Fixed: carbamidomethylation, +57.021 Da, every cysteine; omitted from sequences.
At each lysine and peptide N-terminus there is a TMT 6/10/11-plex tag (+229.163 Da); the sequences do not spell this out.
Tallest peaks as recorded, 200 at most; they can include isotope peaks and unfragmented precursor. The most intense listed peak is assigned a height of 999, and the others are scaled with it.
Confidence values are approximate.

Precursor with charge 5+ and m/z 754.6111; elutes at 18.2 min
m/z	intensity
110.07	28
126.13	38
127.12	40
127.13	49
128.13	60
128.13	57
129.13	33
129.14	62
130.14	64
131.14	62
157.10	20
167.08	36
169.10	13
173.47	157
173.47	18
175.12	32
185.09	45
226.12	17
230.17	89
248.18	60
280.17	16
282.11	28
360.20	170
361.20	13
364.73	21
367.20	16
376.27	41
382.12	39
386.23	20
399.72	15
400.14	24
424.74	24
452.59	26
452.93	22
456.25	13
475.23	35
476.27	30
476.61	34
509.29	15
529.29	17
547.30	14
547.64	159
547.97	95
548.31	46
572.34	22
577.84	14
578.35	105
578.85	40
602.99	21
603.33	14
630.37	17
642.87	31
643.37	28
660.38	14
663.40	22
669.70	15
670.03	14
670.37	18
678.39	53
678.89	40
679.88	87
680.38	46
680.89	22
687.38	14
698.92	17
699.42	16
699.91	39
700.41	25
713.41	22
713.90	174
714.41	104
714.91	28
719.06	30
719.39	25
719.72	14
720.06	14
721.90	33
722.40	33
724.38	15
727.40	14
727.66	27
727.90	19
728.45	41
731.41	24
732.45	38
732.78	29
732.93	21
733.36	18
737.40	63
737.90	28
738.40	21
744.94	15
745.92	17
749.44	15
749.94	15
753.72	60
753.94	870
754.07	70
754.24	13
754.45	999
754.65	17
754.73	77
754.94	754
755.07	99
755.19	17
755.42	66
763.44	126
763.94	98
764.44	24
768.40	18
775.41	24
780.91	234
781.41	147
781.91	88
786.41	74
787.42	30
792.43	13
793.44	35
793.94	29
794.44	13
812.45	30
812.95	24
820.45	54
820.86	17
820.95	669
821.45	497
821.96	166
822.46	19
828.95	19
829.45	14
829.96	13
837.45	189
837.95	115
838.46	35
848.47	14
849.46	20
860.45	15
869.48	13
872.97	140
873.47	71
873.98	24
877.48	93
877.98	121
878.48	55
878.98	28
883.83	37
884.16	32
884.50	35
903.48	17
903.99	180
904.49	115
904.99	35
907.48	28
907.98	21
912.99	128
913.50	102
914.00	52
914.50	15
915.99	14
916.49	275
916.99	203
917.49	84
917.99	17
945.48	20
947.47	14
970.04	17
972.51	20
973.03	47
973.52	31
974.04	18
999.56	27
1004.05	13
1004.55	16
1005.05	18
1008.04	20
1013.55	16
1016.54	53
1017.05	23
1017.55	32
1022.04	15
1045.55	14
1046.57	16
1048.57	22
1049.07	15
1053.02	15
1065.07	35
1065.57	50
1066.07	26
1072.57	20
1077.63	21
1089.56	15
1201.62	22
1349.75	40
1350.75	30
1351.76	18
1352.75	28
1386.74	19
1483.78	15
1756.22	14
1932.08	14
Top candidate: KREPADEAAVDPSLSAISDSQKPTLN[Deamidated]GQR
P(correct): 0.98
Modifications: deamidation on N26
Formula: C152[13C]12H273N42[15N]3O55
Theoretical neutral mass: 3768.0262 Da
Intensity explained: 55%
Fragment annotation:
| m/z | ion |
|---|---|
| 126.13 | reporter |
| 127.12 | reporter |
| 127.13 | reporter |
| 128.13 | reporter |
| 128.13 | reporter |
| 129.13 | reporter |
| 129.14 | reporter |
| 130.14 | reporter |
| 131.14 | reporter |
| 157.10 | int(PS-CO) |
| 167.08 | int(PS-H2O) |
| 169.10 | int(PA) |
| 175.12 | y1+ |
| 185.09 | int(PS) |
| 230.17 | tag ion |
| 360.20 | y3+ |
| 361.20 | y3+ isotope |
| 452.59 | b8+++ |
| 452.93 | b8+++ isotope |
| 456.25 | int(PSLSA) |
| 475.23 | y4+ |
| 476.27 | b9+++ |
| 476.61 | b9+++ isotope |
| 509.29 | b10+++ |
| 547.64 | b11+++ |
| 547.97 | b11+++ isotope |
| 548.31 | b11+++ 2nd isotope |
| 572.34 | y8++ |
| 578.35 | b6++ |
| 578.85 | b6++ isotope |
| 642.87 | b7++ |
| 643.37 | b7++ isotope |
| 678.39 | b8++ |
| 678.89 | b8++ isotope |
| 679.88 | y10++ |
| 680.38 | y10++ isotope |
| 680.89 | y10++ 2nd isotope |
| 713.90 | b9++ |
| 714.41 | b9++ isotope |
| 714.91 | b9++ 2nd isotope |
| 737.40 | y11++ |
| 737.90 | y11++ isotope |
| 738.40 | y11++ 2nd isotope |
| 763.44 | b10++ |
| 763.94 | b10++ isotope |
| 764.44 | b10++ 2nd isotope |
| 768.40 | y7-H2O+ |
| 780.91 | y12++ |
| 781.41 | y12++ isotope |
| 781.91 | y12++ 2nd isotope |
| 786.41 | y7+ |
| 787.42 | y7+ isotope |
| 812.45 | b11-NH3++ |
| 812.95 | b11-NH3++ isotope |
| 820.95 | b11++ |
| 821.45 | b11++ isotope |
| 821.96 | b11++ 2nd isotope |
| 822.46 | b11++ 3rd isotope |
| 837.45 | y13++ |
| 837.95 | y13++ isotope |
| 838.46 | y13++ 2nd isotope |
| 869.48 | b12++ |
| 872.97 | y14++ |
| 873.47 | y14++ isotope |
| 873.98 | y14++ 2nd isotope |
| 903.99 | b13-H2O++ |
| 904.49 | b13-H2O++ isotope |
| 904.99 | b13-H2O++ 2nd isotope |
| 907.48 | y15-H2O++ |
| 907.98 | y15-H2O++ isotope |
| 912.99 | b13++ |
| 913.50 | b13++ isotope |
| 914.00 | b13++ 2nd isotope |
| 914.50 | b13++ 3rd isotope |
| 916.49 | y15++ |
| 916.99 | y15++ isotope |
| 917.49 | y15++ 2nd isotope |
| 917.99 | y15++ 3rd isotope |
| 973.03 | y16++ |
| 973.52 | y16++ isotope |
| 1004.05 | b15-H2O++ |
| 1004.55 | b15-H2O++ isotope |
| 1005.05 | b15-H2O++ 2nd isotope |
| 1008.04 | y17-NH3++ |
| 1016.54 | y17++ |
| 1017.05 | y17++ isotope |
| 1017.55 | y17++ 2nd isotope |
| 1048.57 | b16++ |
| 1049.07 | b16++ isotope |
| 1065.07 | y18++ |
| 1065.57 | y18++ isotope |
| 1066.07 | y18++ 2nd isotope |

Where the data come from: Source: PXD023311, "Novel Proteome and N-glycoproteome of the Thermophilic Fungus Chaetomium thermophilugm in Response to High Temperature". Species: Thermochaetoides thermophila. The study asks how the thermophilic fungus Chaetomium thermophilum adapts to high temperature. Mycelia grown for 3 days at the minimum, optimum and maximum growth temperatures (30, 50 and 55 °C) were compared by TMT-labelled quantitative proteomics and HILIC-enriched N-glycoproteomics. The sample: strain: CGMCC 3.17990; material: mycelium; medium: CCM medium; time: 3 days growth; temperature: 30, 50 and 55 °C mixed in one TMT set; fraction: 15. Peptides were produced with trypsin as the protease. The measurements used Q Exactive Plus as the mass spectrometer and HCD for fragmentation.